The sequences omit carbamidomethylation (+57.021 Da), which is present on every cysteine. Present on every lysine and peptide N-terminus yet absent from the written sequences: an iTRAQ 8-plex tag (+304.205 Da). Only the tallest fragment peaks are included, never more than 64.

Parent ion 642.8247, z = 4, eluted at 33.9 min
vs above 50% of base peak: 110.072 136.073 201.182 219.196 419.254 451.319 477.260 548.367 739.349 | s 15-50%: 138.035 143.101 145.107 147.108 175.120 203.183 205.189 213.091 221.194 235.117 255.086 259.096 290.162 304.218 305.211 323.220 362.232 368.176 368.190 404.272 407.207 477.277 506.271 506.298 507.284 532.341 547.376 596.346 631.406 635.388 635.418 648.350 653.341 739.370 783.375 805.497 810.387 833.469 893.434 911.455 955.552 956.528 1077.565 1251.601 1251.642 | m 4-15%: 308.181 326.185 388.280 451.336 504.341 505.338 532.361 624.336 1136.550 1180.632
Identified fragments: y(1) at 175.120, y(3) at 407.207, y(4) at 506.271, y(5) at 653.341, y(11) at 1251.601, b(1) at 362.232, b(2) at 477.260, b(3) at 624.336, b(4) at 739.349, b(5) at 810.387, b(6) at 911.455, b(9) at 1180.632, y(10)-H2O at 1136.550, b(6)-H2O at 893.434, a(3) at 596.346, immonium H at 110.072, cleaved tag at 305.211
Interpretation: GDFDATVGIHPTAAEEFVTMR (confidence 99%)
Mods: only the fixed ones
Precursor mass error: +2.5 ppm
Share of listed intensity explained: 30%
Organism: Arachis hypogaea
Residues whose order the peaks leave open: V7-I9, P11-E16, T19-M20

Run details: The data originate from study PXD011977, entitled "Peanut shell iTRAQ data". Source species: Arachis hypogaea. Sample conditions: run type: fraction series; material: shell; extract: high-pH reversed-phase peptide fraction; itraq channels: mixed treatment conditions. Digestion: trypsin. Recorded on TripleTOF 5600.